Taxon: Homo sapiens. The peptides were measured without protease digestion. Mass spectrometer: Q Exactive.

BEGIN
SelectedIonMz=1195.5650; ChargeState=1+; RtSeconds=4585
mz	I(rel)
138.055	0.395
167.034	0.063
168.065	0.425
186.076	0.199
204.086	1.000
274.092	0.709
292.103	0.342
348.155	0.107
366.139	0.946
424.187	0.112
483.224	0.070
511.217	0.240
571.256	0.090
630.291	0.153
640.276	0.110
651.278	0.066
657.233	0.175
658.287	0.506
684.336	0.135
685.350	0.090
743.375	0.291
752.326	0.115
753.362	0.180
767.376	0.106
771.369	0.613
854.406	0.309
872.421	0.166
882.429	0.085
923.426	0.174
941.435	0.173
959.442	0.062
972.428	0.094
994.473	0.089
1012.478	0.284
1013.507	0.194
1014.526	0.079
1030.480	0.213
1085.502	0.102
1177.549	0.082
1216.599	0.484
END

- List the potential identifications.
  #1 SPYYFLTSAF - 99%

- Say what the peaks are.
  348.155 = b3+ | 424.187 = int. PYY | 483.224 = a4+ | 511.217 = b4+ | 571.256 = int. PYYF | 630.291 = a5+ | 640.276 = b5-H2O+ | 658.287 = b5+ | 684.336 = int. PYYFL | 685.350 = y6+ | 743.375 = a6+ | 753.362 = b6-H2O+ | 771.369 = b6+ | 854.406 = b7-H2O+ | 872.421 = b7+ | 941.435 = b8-H2O+ | 959.442 = b8+ | 1012.478 = b9-H2O+ | 1030.480 = b9+ | 1177.549 = p-H2O+

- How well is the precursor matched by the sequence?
  Taking 1195.5670 as the calculated m/z, the error equals -1.7 ppm.

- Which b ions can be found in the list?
  b3, b4, b5, b6, b7, b8 and b9.

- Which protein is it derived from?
  Gamma-secretase subunit APH-1A (APH1A, Q96BI3), residues 153 to 162.

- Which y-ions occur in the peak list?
  y6.